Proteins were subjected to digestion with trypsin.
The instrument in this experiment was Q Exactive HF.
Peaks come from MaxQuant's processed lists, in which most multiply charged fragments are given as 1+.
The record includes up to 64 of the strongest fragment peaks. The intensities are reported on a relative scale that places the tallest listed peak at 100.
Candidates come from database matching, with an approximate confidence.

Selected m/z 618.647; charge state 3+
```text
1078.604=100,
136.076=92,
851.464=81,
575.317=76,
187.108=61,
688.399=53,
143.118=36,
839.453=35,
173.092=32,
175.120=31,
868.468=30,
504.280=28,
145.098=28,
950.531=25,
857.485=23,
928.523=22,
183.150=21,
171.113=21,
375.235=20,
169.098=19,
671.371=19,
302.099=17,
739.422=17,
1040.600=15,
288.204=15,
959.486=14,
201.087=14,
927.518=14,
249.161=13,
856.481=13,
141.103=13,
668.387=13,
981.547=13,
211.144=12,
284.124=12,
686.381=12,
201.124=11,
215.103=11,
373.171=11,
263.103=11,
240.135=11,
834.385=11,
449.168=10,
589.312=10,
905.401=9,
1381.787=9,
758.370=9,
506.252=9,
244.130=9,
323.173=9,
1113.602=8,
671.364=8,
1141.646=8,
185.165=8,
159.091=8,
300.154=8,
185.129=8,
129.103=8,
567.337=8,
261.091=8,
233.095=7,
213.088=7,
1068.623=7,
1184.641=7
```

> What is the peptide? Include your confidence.
1) DVFDADLPIEATAAHLR	strong, 90%

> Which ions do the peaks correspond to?
y1	175.120
y2	288.204
y5	567.337
y6	668.387
y7	739.422
y8	868.468
y9	981.547
y10	1078.604
b2	215.103
a2	187.108
internal-ATA	244.130
internal-ADL	300.154
internal-DAD	302.099
internal-EATA	373.171
internal-FDAD	449.168

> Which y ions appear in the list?
y1, y2, y5, y6, y7, y8, y9 and y10.

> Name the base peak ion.
Ion y10 is the peak at m/z 1078.604: the last 10 residues (PIEATAAHLR), charge 1+.